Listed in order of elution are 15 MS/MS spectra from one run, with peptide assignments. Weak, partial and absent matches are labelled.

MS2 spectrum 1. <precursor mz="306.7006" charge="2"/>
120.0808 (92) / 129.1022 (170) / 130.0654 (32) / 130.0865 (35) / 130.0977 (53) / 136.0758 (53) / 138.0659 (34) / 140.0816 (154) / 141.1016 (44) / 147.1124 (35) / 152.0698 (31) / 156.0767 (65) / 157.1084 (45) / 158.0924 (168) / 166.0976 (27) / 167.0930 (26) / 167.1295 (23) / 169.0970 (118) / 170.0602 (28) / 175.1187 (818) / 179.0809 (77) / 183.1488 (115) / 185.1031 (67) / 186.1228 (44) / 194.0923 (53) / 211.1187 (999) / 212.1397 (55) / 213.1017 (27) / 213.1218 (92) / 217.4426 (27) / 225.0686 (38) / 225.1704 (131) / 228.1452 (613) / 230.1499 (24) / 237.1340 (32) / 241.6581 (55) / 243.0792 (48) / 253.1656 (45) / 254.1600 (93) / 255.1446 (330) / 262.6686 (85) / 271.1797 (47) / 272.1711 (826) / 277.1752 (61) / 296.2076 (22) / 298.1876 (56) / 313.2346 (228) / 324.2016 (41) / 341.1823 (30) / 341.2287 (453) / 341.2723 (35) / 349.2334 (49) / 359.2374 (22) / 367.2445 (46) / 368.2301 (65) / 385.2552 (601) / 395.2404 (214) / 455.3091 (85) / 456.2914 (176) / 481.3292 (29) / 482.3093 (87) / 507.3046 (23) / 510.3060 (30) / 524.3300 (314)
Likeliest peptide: no reliable match
Observed mass: 611.387 Da

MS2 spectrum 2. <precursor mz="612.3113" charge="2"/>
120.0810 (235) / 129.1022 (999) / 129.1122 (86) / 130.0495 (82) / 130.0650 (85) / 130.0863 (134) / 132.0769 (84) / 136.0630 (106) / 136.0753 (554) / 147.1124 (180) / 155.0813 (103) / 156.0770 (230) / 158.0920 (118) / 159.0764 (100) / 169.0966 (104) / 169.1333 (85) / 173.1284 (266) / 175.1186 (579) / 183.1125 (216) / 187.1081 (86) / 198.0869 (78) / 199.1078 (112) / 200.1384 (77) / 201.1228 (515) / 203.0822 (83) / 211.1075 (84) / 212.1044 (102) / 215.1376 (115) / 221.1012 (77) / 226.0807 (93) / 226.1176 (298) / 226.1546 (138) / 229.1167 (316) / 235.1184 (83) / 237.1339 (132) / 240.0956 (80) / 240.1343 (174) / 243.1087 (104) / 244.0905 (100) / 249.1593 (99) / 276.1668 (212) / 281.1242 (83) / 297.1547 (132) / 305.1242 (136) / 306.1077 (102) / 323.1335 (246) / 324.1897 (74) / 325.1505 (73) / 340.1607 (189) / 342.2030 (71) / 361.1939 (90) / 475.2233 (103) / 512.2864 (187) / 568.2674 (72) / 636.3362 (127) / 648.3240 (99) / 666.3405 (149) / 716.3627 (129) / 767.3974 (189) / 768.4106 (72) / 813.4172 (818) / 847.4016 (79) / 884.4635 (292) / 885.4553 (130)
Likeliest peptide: NPQAPGALGGGER
Estimated confidence: 80%
Not ruled out: none
Observed mass: 1222.608 Da
Fragment matches:
ion	m/z
y9	813.4172
y1	175.1186
int(APG)	226.1176
y10	884.4635
b3-NH3	323.1335
b3	340.1607
int(PQA)	297.1547
y8	716.3627
y1-NH3	158.0920
y5	475.2233
b2	212.1044
int(GGE)	244.0905
int(GGE-H2O)	226.0807
immonium R	129.1122

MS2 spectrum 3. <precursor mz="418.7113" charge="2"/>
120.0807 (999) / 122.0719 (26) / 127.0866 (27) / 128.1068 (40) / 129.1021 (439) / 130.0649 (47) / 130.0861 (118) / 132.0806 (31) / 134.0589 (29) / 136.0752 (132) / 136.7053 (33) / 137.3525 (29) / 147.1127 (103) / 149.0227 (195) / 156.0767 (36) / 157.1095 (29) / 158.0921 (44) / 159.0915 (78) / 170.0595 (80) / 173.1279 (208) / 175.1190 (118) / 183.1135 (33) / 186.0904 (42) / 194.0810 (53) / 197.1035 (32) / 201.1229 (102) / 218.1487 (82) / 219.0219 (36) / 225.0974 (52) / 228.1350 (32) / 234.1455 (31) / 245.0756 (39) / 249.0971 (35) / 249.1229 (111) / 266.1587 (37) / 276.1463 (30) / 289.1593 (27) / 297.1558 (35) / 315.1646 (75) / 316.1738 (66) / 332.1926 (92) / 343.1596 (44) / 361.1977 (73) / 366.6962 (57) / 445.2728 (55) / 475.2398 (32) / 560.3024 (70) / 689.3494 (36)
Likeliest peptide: FEDLNAK
Estimated confidence: 95%
Not ruled out: none
Precursor error: +0.6 ppm | Observed mass: 835.408 Da | Order not fixed by the main ion series: none
Fragment matches:
ion	m/z
immonium F	120.0807
y1-H2O	129.1021
y1-NH3	130.0861
a2	249.1229
y1	147.1127
y2-NH3	201.1229
y3	332.1926
y2	218.1487
y3-NH3	315.1646
y5	560.3024
y4	445.2728
int(DLN)	343.1596
int(ED)	245.0756
y6	689.3494
int(LN)	228.1350

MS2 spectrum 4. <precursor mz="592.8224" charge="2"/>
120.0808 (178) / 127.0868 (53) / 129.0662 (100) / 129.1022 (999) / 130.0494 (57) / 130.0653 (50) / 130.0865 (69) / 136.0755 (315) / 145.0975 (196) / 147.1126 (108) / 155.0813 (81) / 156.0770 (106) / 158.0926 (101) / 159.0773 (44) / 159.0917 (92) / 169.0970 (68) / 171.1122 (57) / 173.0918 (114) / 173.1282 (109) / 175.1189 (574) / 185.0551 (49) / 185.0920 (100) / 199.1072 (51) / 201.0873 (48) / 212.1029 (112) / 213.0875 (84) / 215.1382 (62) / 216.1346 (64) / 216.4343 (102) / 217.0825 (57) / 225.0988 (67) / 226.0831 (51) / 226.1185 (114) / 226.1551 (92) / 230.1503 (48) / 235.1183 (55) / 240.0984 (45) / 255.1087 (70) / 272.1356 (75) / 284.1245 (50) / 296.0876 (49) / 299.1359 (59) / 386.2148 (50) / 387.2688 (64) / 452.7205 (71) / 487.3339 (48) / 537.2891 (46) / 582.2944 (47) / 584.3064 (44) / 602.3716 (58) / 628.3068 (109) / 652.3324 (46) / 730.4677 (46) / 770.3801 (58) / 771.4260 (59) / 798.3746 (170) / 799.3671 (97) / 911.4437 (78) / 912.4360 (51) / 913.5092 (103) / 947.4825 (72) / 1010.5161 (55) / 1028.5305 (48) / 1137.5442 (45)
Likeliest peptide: RDAAPASELVR
Estimated confidence: 90%
Not ruled out: none
Precursor error: -0.6 ppm | Observed mass: 1183.630 Da | Order not fixed by the main ion series: P5-A6, S7-E8
Fragment matches:
ion	m/z
y1	175.1189
b8	798.3746
y9	913.5092
y1-NH3	158.0926
b9	911.4437
b2	272.1356
b2-NH3	255.1087
y3	387.2688
y7	771.4260
b10	1010.5161
y7²⁺	386.2148
y10	1028.5305
b6	582.2944
precursor-NH3²⁺	584.3064

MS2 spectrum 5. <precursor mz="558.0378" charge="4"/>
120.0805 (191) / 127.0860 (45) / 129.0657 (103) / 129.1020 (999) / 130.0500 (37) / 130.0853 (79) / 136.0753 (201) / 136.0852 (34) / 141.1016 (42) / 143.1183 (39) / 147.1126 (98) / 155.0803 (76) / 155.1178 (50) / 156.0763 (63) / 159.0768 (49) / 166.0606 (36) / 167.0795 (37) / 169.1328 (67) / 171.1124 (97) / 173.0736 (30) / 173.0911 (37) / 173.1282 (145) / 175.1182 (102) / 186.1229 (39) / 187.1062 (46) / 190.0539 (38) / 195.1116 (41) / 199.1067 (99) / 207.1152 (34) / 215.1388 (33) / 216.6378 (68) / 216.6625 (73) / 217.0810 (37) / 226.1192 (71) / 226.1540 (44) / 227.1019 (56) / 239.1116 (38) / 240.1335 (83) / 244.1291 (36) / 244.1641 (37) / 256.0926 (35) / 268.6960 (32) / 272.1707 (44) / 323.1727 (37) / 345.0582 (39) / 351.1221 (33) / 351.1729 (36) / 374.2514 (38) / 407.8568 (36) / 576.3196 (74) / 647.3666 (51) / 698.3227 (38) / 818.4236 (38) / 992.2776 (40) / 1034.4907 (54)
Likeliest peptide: AGAPTPESDKLKSEGNAAMARK
Estimated confidence: 90%
Not ruled out: none
Precursor error: +0.1 ppm | Observed mass: 2228.122 Da | Order not fixed by the main ion series: A1-G2, A3-K12, S13-E14, G15-N16, A18-M19, A20-R21
Fragment matches:
ion	m/z
y1-H2O	129.1020
b2	129.0657
y1	147.1126
y1-NH3	130.0853
y5	576.3196
y10	1034.4907
y6	647.3666
y8	818.4236
y3	374.2514

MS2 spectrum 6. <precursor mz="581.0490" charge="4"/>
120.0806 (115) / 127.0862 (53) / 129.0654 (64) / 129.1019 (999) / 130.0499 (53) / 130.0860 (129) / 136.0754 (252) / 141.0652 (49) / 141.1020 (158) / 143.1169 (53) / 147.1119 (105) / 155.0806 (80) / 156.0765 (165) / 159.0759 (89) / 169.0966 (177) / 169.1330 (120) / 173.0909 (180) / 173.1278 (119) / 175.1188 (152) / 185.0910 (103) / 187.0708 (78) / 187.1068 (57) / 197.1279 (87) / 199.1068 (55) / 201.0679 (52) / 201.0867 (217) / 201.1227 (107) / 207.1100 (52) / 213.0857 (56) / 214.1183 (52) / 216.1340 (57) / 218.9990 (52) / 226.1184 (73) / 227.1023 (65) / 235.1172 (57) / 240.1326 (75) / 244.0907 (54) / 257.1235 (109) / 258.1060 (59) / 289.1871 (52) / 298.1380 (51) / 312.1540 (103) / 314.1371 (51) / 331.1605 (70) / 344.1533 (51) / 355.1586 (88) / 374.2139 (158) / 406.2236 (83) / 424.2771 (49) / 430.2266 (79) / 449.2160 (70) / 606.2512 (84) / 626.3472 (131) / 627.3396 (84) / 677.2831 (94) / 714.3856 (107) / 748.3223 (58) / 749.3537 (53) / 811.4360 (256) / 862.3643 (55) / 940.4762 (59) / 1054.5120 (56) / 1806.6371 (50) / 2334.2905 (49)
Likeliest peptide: SKDPVVPAEGVSSQEPPKDGAAR
Estimated confidence: 90%
Not ruled out: none
Precursor error: +0.4 ppm | Observed mass: 2320.167 Da | Order not fixed by the main ion series: S1-K2, P4-V6, P7-Q14, P17-D19, G20-A22
Fragment matches:
ion	m/z
y8	811.4360
y4	374.2139
y1	175.1188
b6	626.3472
y7	714.3856
y8²⁺	406.2236
b3	331.1605
y9	940.4762
b2	216.1340
b2-NH3	199.1068
b3-NH3	314.1371

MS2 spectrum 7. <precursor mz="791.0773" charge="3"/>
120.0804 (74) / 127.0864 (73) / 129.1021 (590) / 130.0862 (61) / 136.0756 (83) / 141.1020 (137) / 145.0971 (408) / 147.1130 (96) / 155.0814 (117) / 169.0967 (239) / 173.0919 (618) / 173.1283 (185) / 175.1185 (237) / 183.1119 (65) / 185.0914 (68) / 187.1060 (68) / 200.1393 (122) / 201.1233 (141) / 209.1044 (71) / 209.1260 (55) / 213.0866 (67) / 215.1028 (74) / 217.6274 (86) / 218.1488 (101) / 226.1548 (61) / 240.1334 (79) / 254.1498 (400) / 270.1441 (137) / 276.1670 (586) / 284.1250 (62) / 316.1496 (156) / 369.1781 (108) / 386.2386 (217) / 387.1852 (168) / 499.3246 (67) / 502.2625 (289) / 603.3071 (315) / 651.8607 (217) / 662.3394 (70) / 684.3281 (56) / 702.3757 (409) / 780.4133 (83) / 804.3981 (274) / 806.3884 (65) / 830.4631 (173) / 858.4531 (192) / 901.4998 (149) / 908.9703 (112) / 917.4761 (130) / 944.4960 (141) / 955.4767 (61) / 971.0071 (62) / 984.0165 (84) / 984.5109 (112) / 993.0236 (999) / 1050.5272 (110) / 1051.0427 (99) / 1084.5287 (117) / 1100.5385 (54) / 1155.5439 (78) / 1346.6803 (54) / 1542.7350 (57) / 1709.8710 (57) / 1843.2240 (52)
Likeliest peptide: no confident match
Observed mass: 2370.210 Da

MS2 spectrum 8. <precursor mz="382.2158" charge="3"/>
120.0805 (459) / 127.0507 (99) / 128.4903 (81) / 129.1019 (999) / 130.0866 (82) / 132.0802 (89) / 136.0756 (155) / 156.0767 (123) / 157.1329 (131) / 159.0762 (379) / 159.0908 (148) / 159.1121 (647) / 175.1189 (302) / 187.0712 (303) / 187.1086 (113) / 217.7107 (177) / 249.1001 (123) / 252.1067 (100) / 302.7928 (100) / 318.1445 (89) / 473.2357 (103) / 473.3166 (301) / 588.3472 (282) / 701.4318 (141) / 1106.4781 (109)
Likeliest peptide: no peptide assigned
Observed mass: 1143.626 Da

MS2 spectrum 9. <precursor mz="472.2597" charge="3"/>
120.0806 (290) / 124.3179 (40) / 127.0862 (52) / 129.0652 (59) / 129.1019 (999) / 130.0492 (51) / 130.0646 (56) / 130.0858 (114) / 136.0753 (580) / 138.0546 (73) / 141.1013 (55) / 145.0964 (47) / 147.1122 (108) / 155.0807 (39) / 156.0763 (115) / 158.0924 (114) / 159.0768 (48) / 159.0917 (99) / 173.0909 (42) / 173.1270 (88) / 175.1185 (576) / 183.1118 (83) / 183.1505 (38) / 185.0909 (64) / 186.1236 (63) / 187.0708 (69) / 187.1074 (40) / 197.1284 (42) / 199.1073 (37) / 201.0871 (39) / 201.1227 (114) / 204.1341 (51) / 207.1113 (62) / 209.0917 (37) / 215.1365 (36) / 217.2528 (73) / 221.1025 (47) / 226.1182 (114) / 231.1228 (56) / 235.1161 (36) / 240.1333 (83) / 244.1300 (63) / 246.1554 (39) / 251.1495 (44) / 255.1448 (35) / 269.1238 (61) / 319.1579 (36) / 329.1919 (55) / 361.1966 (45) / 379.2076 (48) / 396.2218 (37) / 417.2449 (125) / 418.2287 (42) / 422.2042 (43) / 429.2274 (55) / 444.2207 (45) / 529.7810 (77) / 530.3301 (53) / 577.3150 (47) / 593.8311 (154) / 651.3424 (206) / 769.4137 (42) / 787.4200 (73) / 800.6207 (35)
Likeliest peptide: LDKDREQILER
Estimated confidence: 99%
Not ruled out: none
Precursor error: -0.2 ppm | Observed mass: 1413.757 Da | Order not fixed by the main ion series: D4-Q7, L9-E10
Fragment matches:
ion	m/z
y1	175.1185
y10²⁺	651.3424
y9²⁺	593.8311
y3	417.2449
a2	201.1227
y1-NH3	158.0924
y8²⁺	529.7810
y4	530.3301
y6-H2O	769.4137
y9³⁺	396.2218

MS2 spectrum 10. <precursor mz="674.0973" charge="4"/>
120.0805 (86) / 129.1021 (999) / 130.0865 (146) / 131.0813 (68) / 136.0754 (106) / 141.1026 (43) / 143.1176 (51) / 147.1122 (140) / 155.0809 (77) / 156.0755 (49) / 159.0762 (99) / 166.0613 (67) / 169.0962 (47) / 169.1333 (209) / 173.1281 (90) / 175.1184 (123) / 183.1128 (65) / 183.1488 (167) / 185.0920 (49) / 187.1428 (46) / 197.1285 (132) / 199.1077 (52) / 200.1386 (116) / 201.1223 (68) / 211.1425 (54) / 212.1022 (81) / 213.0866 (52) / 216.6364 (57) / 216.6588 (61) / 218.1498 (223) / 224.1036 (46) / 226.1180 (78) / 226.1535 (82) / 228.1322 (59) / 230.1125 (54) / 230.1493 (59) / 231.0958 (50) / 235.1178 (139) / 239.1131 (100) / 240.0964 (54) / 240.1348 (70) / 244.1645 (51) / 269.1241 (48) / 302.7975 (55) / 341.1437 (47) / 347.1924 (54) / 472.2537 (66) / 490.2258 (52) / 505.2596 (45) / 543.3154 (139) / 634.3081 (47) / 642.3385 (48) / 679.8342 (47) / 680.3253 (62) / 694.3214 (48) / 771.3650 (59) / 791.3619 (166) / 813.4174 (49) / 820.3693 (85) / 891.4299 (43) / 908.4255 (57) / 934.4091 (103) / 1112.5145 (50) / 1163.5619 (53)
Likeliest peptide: LKETSIASTQQETITKNGEEATDAK
Estimated confidence: 90%
Not ruled out: none
Precursor error: +7.3 ppm | Observed mass: 2692.360 Da | Order not fixed by the main ion series: L1-I14, T15-K16, G18-E19, A21-D23
Fragment matches:
ion	m/z
y1-H2O	129.1021
y2	218.1498
y1-NH3	130.0865
y1	147.1122
y2-H2O	200.1386
y9	934.4091
y8	820.3693
y2-NH3	201.1223
b4-NH3²⁺	228.1322
y11	1163.5619
y6	634.3081
y5	505.2596

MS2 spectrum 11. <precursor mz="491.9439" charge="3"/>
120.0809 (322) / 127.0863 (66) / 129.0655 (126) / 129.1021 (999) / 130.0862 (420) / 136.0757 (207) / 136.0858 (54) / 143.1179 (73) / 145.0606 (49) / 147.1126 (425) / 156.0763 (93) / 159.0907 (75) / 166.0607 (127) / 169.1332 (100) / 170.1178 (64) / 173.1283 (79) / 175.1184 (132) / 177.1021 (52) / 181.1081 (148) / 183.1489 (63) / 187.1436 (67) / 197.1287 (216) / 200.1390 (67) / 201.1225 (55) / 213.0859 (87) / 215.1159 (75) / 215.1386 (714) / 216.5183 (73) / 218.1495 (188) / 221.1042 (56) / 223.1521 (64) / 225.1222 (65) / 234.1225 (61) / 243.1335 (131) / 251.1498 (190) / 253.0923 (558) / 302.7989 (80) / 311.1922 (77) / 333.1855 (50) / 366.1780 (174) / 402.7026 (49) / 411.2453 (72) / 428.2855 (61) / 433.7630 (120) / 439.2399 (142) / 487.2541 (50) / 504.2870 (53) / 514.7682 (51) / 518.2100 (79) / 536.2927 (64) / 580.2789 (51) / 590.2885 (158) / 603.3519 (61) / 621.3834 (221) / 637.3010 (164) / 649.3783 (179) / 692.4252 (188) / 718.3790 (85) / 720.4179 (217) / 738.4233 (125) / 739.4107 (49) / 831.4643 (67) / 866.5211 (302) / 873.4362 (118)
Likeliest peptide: EIIHDPGRGAPLAK
Estimated confidence: 90%
Not ruled out: none
Precursor error: -0.1 ppm | Observed mass: 1472.810 Da | Order not fixed by the main ion series: E1-I2, I3-D5, P6-A10, P11-L12
Fragment matches:
ion	m/z
y1-H2O	129.1021
a2	215.1386
y1	147.1126
y1-NH3	130.0862
y9	866.5211
y2	218.1495
int(IHD)	366.1780
b5-H2O	590.2885
int(PGRGA)	439.2399
b2	243.1335
y9²⁺	433.7630
y2-H2O	200.1390
b2-H2O	225.1222
int(PGRGAP)	536.2927
y4	428.2855
y2-NH3	201.1225
b10-H2O²⁺	514.7682

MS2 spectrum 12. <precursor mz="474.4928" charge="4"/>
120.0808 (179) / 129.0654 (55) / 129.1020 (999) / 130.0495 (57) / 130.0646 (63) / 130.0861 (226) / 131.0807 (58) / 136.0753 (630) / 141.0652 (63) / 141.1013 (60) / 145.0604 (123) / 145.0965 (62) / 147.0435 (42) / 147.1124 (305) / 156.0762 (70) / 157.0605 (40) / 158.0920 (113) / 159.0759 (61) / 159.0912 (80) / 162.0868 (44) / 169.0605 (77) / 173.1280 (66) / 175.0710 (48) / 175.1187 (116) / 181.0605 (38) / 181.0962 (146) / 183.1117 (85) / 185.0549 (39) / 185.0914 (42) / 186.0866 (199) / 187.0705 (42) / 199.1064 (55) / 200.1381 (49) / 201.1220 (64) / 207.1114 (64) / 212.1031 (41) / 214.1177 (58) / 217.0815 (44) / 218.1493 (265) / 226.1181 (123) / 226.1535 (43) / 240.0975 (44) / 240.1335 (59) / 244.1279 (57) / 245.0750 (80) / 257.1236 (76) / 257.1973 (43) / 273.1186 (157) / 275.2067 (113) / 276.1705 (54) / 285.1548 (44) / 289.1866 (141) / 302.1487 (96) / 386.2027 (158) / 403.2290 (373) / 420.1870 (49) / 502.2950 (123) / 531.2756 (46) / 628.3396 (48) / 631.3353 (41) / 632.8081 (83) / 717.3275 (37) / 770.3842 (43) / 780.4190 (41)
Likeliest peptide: SGQFKKLDSSADEVNAAK
Estimated confidence: 99%
Not ruled out: none
Precursor error: -0.6 ppm | Observed mass: 1893.942 Da | Order not fixed by the main ion series: S1-G2, K5-D12
Fragment matches:
ion	m/z
y1-H2O	129.1020
y4	403.2290
y1	147.1124
y2	218.1493
y1-NH3	130.0861
immonium F	120.0808
y4-NH3	386.2027
b3	273.1186
y3	289.1866
b2	145.0604
y5	502.2950
b12²⁺	632.8081
int(NAA)	257.1236
y2-NH3	201.1220
y3²⁺	145.0965
y2-H2O	200.1381
b4	420.1870
int(VNA)	285.1548
y6	631.3353

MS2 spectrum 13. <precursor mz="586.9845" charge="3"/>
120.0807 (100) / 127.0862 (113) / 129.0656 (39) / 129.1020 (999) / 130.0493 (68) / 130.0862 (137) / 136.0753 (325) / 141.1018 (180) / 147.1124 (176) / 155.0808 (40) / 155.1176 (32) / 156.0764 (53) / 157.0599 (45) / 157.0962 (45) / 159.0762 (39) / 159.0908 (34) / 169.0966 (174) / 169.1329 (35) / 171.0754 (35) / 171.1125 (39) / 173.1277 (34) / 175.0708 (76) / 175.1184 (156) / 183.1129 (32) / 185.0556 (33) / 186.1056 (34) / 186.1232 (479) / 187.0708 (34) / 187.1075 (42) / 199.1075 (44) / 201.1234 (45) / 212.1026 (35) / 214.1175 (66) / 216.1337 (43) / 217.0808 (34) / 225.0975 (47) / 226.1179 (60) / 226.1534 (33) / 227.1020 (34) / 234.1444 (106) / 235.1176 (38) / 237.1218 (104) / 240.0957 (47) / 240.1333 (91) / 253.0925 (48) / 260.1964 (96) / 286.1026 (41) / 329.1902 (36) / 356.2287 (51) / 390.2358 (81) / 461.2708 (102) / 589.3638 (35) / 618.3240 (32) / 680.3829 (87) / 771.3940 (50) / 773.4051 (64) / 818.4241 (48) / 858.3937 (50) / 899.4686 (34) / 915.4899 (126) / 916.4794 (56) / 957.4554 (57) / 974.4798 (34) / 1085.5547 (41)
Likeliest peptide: NVADLRDETGVKAGVSK
Estimated confidence: 90%
Not ruled out: none
Precursor error: +2.6 ppm | Observed mass: 1757.932 Da | Order not fixed by the main ion series: N1-V2, A3-D4, L5-V11, G14-V15
Fragment matches:
ion	m/z
y1-H2O	129.1020
a2	186.1232
y1	147.1124
y1-NH3	130.0862
y2	234.1444
y5	461.2708
y13²⁺	680.3829
y4	390.2358
b2	214.1175
y15²⁺	773.4051
int(GVKA)	356.2287
y2-H2O	216.1337
y4-NH3²⁺	187.1075
y6	589.3638

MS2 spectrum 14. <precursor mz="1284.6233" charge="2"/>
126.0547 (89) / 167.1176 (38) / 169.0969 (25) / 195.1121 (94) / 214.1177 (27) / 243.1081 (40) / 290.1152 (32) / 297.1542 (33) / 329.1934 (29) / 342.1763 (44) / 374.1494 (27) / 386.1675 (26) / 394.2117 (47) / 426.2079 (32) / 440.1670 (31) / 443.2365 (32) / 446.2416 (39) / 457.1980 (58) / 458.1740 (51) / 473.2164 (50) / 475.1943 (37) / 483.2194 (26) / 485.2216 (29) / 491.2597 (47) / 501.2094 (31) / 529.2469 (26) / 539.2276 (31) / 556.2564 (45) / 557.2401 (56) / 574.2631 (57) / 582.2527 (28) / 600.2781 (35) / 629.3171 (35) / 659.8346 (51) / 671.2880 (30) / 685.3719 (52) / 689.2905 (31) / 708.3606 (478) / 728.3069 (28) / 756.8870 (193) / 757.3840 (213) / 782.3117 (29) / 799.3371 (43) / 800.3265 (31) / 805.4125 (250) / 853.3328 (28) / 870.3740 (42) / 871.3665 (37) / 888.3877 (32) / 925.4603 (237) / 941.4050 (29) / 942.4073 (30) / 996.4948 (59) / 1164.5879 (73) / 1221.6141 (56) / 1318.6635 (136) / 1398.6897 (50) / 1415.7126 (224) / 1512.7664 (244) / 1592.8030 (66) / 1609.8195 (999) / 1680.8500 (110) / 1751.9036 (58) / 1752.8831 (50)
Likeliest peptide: TMGANVDGAAAPPPPGPAAPAGAWNGPR
Estimated confidence: 99%
Not ruled out: none
Precursor error: -0.7 ppm | Observed mass: 2567.232 Da | Order not fixed by the main ion series: T1-G3, A4-N5, G8-A9, P17-A18, P20-A23, G26-R28
Fragment matches:
ion	m/z
y17	1609.8195
y15²⁺	708.3606
y17²⁺	805.4125
y16	1512.7664
y9	925.4603
y15	1415.7126
y16²⁺ M+1	757.3840
y16²⁺	756.8870
y14	1318.6635
y18	1680.8500
int(PP)	195.1121
y12	1164.5879
y17-NH3	1592.8030
y10	996.4948
y19	1751.9036
b6	574.2631
b6-NH3	557.2401
y13	1221.6141
b5-NH3	458.1740
y14²⁺	659.8346
y15-NH3	1398.6897
int(PPGPAA)	491.2597
b6-H2O	556.2564
int(GANV)	342.1763
b9-H2O	799.3371
b10-H2O	870.3740
int(GAN)	243.1081
int(PPPPG)	446.2416
int(PP-CO)	167.1176
b5	475.1943
b10-NH3	871.3665
y5	629.3171
int(GPAA)	297.1542
b3	290.1152
y4	443.2365
y4-NH3	426.2079
b10	888.3877
b9-NH3	800.3265
b7	689.2905
b11-H2O M+1	942.4073
b11-H2O	941.4050
y3	329.1934
b8-H2O	728.3069
int(NV)	214.1177
int(MGAN)	374.1494
int(NVDG)	386.1675
int(AP)	169.0969

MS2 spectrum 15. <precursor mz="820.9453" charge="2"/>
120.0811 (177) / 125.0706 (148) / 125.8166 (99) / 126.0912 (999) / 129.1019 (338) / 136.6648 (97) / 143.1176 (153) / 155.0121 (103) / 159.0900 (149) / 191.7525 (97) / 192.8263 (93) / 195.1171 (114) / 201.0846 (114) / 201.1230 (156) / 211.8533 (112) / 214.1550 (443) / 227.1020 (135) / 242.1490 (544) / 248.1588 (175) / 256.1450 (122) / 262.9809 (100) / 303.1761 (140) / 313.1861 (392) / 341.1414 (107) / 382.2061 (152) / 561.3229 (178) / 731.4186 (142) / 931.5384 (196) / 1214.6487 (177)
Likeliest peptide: K[Acetyl]AANPADSLGLAELTK
Estimated confidence: 70%
Not ruled out: [Acetyl]-KAANPADSLGLAELTK (15%)
These differ only in where the modification sits.
Observed mass: 1639.876 Da
Fragment matches (first sequence):
ion	m/z
immonium K(ac)-NH3	126.0912
b2	242.1490
a2	214.1550
b3	313.1861
y1-H2O	129.1019
y9	931.5384
y5	561.3229
y12	1214.6487
y2	248.1588
int(SL)	201.1230
a1	143.1176
y7	731.4186
int(AE)	201.0846

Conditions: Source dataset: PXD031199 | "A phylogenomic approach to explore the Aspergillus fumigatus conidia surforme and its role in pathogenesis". Experimental condition: material: conidial surface peptides (trypsin shaving); medium: potato dextrose agar. Proteolysis was carried out with trypsin. MS/MS acquired on Q Exactive HF.